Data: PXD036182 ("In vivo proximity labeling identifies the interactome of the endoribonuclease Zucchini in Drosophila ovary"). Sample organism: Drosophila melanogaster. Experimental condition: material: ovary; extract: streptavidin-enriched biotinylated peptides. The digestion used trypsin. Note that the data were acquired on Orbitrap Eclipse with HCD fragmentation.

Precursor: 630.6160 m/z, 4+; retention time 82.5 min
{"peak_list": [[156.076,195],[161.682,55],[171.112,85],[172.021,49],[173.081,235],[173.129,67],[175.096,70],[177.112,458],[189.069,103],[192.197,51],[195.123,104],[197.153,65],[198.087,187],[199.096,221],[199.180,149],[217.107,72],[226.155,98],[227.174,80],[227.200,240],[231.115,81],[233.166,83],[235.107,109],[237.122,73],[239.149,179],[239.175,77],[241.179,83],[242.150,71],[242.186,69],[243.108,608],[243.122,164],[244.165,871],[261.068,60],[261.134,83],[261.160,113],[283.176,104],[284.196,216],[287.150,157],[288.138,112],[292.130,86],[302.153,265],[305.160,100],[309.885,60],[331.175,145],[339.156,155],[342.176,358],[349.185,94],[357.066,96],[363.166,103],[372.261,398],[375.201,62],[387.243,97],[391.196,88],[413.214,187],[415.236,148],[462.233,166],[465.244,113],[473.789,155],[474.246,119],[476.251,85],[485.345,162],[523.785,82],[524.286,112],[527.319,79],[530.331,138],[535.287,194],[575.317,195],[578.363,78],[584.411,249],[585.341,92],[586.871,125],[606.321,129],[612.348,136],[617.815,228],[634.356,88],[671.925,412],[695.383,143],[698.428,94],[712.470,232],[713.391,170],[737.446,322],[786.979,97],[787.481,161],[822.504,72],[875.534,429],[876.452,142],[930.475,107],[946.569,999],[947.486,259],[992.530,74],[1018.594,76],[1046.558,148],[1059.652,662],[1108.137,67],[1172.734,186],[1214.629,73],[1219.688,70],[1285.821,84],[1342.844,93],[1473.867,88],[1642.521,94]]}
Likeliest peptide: (+57.02)-ANVAKATYAVMGLLIAYQVLKPK, probability 0.70
Observed mass: 2518.435 Da
Peaks accounted for: internal VA = 171.11; internal MG = 189.07; internal LL-CO = 199.18; y2-H2O = 226.16; internal LL = 227.17; internal VM = 231.12; internal YA = 235.11; internal LK = 242.19; b2 = 243.11; y2 = 244.17; y5-NH3(2+) = 284.20; internal VMG = 288.14; internal YQ = 292.13; internal AVM = 302.15; b3 = 342.18; internal AYQ = 363.17; y3 = 372.26; internal YQV = 391.20; b4 = 413.21; internal MGLL = 415.24; internal AYQV = 462.23; b9-H2O(2+) = 465.24; y8(2+) = 473.79; b9(2+) = 474.25; internal IAYQ = 476.25; y4 = 485.35; b10(2+) = 523.79; b5-NH3 = 524.29; y9(2+) = 530.33; y10-NH3(2+) = 578.36; y5 = 584.41; y10(2+) = 586.87; b6 = 612.35; b12(2+) = 617.82; y12(2+) = 671.93; b7-H2O = 695.38; y6 = 712.47; b7 = 713.39; y13(2+) = 737.45; y14(2+) = 786.98; y14(2+)+i = 787.48; y15(2+) = 822.50; y7 = 875.53; b8 = 876.45; b9-NH3 = 930.48; y8 = 946.57; b9 = 947.49; b10 = 1046.56; y9 = 1059.65; y10 = 1172.73; y11 = 1285.82; y12 = 1342.84